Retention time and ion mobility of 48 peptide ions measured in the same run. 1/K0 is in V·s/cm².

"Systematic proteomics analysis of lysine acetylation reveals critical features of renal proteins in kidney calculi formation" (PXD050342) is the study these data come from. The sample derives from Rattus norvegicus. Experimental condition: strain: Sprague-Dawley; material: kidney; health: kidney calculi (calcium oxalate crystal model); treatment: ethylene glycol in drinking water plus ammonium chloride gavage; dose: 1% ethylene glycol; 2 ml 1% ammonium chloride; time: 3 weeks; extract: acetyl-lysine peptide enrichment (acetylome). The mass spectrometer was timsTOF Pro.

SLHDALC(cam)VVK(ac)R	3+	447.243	27.4	0.787
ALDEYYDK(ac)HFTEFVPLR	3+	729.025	49.1	0.907
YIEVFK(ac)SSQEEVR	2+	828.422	34.1	1.097
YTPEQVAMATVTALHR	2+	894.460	47.3	1.220
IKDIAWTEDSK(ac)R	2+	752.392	22.1	1.046
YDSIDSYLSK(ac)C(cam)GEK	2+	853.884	34.6	1.085
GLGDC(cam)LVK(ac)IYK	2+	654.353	42.4	0.953
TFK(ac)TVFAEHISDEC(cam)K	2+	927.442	36.3	1.201
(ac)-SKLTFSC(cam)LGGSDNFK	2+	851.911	40.3	1.096
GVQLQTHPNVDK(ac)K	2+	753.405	14.7	1.063
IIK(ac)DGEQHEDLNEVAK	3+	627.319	18.4	0.921
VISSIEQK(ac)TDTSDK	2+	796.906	20.1	1.049
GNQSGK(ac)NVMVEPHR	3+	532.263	13.1	0.826
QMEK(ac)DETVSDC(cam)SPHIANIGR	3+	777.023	25.7	1.019
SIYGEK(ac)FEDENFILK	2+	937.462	49.4	1.147
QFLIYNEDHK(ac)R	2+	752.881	25.7	1.066
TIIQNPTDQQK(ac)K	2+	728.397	16.5	1.007
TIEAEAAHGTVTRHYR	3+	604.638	12.0	0.915
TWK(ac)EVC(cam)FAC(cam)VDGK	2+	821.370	39.4	1.067
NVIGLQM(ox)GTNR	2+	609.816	18.5	0.925
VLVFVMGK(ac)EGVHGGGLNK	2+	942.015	40.6	1.270
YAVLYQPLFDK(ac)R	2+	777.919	48.7	1.070
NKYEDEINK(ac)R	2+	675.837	11.6	0.977
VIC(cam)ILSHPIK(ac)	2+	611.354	41.1	0.969
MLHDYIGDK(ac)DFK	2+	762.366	29.5	1.050
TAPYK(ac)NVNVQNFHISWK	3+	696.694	42.7	0.947
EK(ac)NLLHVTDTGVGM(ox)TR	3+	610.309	27.9	0.882
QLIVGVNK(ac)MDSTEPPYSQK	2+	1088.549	38.6	1.238
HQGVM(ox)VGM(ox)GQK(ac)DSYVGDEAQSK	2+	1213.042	16.2	1.255
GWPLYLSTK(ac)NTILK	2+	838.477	51.9	1.142
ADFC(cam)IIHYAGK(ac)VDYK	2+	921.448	40.0	1.185
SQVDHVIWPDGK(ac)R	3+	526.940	27.3	0.825
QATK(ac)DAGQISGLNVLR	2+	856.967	36.9	1.105
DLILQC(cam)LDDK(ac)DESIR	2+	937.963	49.0	1.140
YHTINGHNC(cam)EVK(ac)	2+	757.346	9.5	1.028
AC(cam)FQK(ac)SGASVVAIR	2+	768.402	31.0	1.049
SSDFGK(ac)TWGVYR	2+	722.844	36.5	1.003
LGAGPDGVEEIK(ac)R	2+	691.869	26.0	0.972
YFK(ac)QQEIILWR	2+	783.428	48.8	1.050
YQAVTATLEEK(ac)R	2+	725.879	26.3	1.015
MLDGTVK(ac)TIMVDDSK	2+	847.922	42.4	1.097
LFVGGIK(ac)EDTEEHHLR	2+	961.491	28.1	1.250
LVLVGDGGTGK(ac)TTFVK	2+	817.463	39.8	1.108
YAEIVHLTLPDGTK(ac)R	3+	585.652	39.0	0.878
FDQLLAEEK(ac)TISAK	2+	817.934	37.8	1.098
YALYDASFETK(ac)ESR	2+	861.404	35.7	1.069
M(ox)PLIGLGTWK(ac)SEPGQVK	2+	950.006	46.1	1.162
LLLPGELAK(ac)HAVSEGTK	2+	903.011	41.6	1.219